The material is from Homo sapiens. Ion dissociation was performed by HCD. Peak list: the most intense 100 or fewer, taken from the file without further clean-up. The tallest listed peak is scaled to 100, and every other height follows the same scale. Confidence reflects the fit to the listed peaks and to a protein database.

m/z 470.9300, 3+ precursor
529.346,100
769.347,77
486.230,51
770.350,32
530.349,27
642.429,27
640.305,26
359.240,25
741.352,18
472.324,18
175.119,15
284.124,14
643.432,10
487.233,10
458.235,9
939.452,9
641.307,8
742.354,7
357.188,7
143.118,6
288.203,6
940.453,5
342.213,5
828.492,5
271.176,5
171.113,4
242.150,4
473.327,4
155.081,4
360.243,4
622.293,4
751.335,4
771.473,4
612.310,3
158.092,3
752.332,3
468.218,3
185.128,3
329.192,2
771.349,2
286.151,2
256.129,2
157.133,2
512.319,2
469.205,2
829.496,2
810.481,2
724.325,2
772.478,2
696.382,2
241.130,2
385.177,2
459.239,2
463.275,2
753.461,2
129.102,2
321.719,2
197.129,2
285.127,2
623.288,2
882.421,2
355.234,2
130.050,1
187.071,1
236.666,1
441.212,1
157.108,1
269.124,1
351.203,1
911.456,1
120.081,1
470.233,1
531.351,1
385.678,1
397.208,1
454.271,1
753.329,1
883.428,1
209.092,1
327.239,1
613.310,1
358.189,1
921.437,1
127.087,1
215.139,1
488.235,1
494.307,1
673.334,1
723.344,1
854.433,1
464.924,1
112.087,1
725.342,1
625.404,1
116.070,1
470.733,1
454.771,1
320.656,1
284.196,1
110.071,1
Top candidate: REAEPGELGIALR, probability 99%
Calculated mass: 1409.7627 Da
Mass error: +3.9 ppm
Cleavages seen: 11 of 12
Source protein: Ephrin-B3 (EFNB3, Q15768)
Measured neutral mass: 1409.768 Da
Residues whose order the peaks leave open: R1-E2
Matched peaks: 112.087: Imm-R-NH3; 127.087: PG-CO internal; 143.118: LG-CO internal; 155.081: PG internal; 157.108: y1-H2O; 157.133: IA-CO internal; 158.092: y1-NH3; 171.113: LG internal; 175.119: y1; 185.128: IA internal; 187.071: GE internal; 236.666: y4(2+); 242.150: GIA internal; 269.124: b2-NH3; 271.176: y2-NH3; 284.124: EPG internal; 284.196: LGI internal; 285.127: EPG internal isotope; 286.151: b2; 288.203: y2; 320.656: b6(2+); 321.719: y6(2+); 329.192: a3; 342.213: y3-NH3; 355.234: LGIA internal; 357.188: b3; 358.189: b3 isotope; 359.240: y3; 360.243: y3 isotope; 385.177: b7(2+); 385.678: b7(2+) isotope; 397.208: PGEL internal; 454.271: y9-H2O(2+); 454.771: y9-H2O(2+) isotope; 458.235: a4; 459.239: a4 isotope; 463.275: y9(2+); 464.924: prec-H2O(3+); 468.218: b4-H2O; 469.205: b4-NH3; 486.230: b4; 487.233: b4 isotope; 488.235: b4 2nd isotope; 512.319: y5-NH3; 529.346: y5; 530.349: y5 isotope; 531.351: y5 2nd isotope; 612.310: a6; 613.310: a6 isotope; 622.293: b6-H2O; 625.404: y6-NH3; 640.305: b6; 641.307: b6 isotope; 642.429: y6; 643.432: y6 isotope; 741.352: a7; 742.354: a7 isotope; 751.335: b7-H2O; 752.332: b7-H2O isotope; 753.329: b7-H2O 2nd isotope; 753.461: y7-H2O; 769.347: b7; 770.350: b7 isotope; 771.349: b7 2nd isotope; 771.473: y7; 772.478: y7 isotope; 810.481: y8-H2O; 828.492: y8; 829.496: y8 isotope; 911.456: a9; 921.437: b9-H2O; 939.452: b9; 940.453: b9 isotope